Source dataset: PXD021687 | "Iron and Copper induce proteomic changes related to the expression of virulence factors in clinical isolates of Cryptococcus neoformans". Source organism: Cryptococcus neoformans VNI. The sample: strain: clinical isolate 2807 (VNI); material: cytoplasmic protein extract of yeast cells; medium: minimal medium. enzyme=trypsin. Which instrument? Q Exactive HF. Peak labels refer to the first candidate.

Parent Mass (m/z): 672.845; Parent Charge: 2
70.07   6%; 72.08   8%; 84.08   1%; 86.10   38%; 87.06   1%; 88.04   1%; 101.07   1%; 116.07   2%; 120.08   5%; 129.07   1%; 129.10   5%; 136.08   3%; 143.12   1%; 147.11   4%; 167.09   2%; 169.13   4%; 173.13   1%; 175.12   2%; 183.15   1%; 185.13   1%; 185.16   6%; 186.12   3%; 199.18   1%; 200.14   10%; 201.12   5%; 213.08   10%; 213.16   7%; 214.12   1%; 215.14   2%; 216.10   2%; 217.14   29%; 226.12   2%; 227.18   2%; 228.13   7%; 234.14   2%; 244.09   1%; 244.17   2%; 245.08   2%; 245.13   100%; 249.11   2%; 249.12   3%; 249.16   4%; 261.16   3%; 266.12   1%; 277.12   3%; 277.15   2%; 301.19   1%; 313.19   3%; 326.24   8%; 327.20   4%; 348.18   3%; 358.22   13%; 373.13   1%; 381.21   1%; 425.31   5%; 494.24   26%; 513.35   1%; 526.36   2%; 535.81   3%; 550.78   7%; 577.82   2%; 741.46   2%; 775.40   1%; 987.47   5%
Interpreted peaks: 70.07 = imm. P | 84.08 = imm. K-NH3 | 86.10 = imm. L/I | 87.06 = imm. N | 88.04 = imm. D | 129.10 = y1-H2O | 147.11 = y1 | 200.14 = int. NL-CO | 213.08 = int. PD | 216.10 = int. TN | 217.14 = a2 | 228.13 = int. NL | 244.09 = int. EN | 245.13 = b2 | 261.16 = y2 | 358.22 = b3 | 494.24 = y9++ | 550.78 = y10++ | 775.40 = y7 | 987.47 = y9
Best candidate: IMIPDGTNLENK (confidence 90%)
Mods: none; Calculated monoisotopic mass: 1343.6755 Da; Bond coverage: 5 of 11; Protein's organism: Cryptococcus neoformans; Neutral mass: 1343.675 Da; Residues whose order the peaks leave open: I1-M2, P4-D5, G6-E10